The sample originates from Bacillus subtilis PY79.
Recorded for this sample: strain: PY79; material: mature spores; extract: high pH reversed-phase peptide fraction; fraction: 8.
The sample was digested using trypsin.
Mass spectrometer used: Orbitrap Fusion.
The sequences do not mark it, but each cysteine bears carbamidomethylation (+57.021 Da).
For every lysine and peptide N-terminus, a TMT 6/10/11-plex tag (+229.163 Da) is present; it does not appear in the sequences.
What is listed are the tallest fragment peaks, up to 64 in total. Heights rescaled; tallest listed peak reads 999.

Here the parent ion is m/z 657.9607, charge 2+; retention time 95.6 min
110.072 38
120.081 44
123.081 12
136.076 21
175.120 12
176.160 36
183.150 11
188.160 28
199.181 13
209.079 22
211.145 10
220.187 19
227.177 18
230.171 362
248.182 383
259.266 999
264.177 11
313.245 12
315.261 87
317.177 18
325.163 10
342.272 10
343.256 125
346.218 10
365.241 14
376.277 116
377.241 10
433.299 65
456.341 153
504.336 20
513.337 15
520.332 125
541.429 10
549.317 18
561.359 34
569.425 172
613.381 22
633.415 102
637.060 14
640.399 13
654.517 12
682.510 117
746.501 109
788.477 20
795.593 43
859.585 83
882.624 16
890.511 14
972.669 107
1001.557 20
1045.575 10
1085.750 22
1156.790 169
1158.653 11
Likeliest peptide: ILLLISGK
How sure: 0.99
Modified residues: only the fixed ones | Chemical formula: C57[13C]8H117N11[15N]2O14 | Monoisotopic mass: 1313.9052 Da | Precursor error: +1.2 ppm | Matched intensity: 46% | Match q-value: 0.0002 | Protein: Glucosamine-6-phosphate deaminase 1 (nagB, O35000)
Labelled peaks:
y1 376.277
y2 433.299
y3 520.332
y4 633.415
y5 746.501
y6 859.585
y7 972.669
b1 343.256
b2 456.341
b3 569.425
b4 682.510
b5 795.593
b6 882.624
y5-NH3++ 365.241
a1 315.261
a3 541.429
a4 654.517
cleaved tag 230.171